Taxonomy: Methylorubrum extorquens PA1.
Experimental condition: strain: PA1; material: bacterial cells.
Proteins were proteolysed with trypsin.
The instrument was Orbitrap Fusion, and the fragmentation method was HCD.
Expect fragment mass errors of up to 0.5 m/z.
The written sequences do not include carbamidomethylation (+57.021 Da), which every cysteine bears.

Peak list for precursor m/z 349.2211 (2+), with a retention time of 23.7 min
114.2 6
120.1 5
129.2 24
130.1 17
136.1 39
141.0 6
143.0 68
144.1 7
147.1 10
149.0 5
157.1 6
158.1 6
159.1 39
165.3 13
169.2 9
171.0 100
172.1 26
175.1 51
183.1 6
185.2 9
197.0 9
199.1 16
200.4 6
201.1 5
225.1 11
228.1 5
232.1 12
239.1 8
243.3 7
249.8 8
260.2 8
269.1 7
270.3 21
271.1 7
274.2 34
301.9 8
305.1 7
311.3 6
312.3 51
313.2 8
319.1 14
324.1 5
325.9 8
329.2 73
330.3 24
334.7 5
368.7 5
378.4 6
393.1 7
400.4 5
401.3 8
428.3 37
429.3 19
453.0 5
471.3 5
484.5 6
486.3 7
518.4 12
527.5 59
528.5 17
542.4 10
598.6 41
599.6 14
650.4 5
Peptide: VAVVPGR (very high)
Chemical formula: C31H56N10O8 | Matched intensity: 46% | Backbone bonds with an ion: 6 of 6 | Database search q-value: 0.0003 | Measured neutral mass: 696.428 Da | Order not shown by the fragments: none
Labelled peaks:
114.2 6 unassigned
120.1 5 unassigned
129.2 24 unassigned
130.1 17 unassigned
136.1 39 unassigned
141.0 6 unassigned
143.0 68 a2
144.1 7 unassigned
147.1 10 unassigned
149.0 5 unassigned
157.1 6 unassigned
158.1 6 unassigned
159.1 39 unassigned
165.3 13 unassigned
169.2 9 unassigned
171.0 100 b2
172.1 26 unassigned
175.1 51 y1
183.1 6 unassigned
185.2 9 unassigned
197.0 9 unassigned
199.1 16 unassigned
200.4 6 unassigned
201.1 5 unassigned
225.1 11 unassigned
228.1 5 unassigned
232.1 12 y2
239.1 8 unassigned
243.3 7 unassigned
249.8 8 unassigned
260.2 8 unassigned
269.1 7 unassigned
270.3 21 b3
271.1 7 unassigned
274.2 34 unassigned
301.9 8 unassigned
305.1 7 unassigned
311.3 6 y3-18
312.3 51 unassigned
313.2 8 unassigned
319.1 14 unassigned
324.1 5 unassigned
325.9 8 unassigned
329.2 73 y3
330.3 24 unassigned
334.7 5 unassigned
368.7 5 unassigned
378.4 6 unassigned
393.1 7 unassigned
400.4 5 unassigned
401.3 8 unassigned
428.3 37 y4
429.3 19 unassigned
453.0 5 unassigned
471.3 5 unassigned
484.5 6 unassigned
486.3 7 unassigned
518.4 12 unassigned
527.5 59 y5
528.5 17 y5 13C
542.4 10 unassigned
598.6 41 y6
599.6 14 y6 13C
650.4 5 unassigned